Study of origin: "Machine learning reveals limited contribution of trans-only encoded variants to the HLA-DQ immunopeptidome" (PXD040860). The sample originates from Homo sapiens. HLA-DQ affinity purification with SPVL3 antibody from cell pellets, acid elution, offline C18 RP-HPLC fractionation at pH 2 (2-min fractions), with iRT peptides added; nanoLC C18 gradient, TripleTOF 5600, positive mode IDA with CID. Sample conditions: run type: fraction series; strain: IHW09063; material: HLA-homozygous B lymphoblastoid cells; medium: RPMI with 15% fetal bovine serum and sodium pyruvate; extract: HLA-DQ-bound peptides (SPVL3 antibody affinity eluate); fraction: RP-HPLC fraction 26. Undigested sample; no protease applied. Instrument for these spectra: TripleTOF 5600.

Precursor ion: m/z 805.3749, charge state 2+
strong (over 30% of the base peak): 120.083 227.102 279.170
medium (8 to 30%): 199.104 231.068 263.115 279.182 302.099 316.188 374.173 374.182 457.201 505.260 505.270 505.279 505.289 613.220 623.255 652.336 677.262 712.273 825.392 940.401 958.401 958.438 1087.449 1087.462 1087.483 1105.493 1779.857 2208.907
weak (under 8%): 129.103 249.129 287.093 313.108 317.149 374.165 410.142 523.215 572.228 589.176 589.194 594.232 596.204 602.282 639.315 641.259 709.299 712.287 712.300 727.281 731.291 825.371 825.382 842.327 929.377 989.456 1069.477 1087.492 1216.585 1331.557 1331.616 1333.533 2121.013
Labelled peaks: y2+ +FL 279.17; y4+ +PE 505.27; y5+ +F 652.34; b6+ 572.23; b10+ 958.40; b11+ +F 1105.49; b13+ +PE 1331.56; b8-H2O+ 712.29; b9-H2O+ 825.37; b10-H2O+ 940.40; b11-H2O+ 1087.46; DAD internal 302.10; FPE internal 374.17; imm F 120.08
Putative peptide: VDADGNGTIDFPEFL (90%)
Theoretical neutral mass: 1608.7308 Da
Backbone bonds with an ion: 4 of 14
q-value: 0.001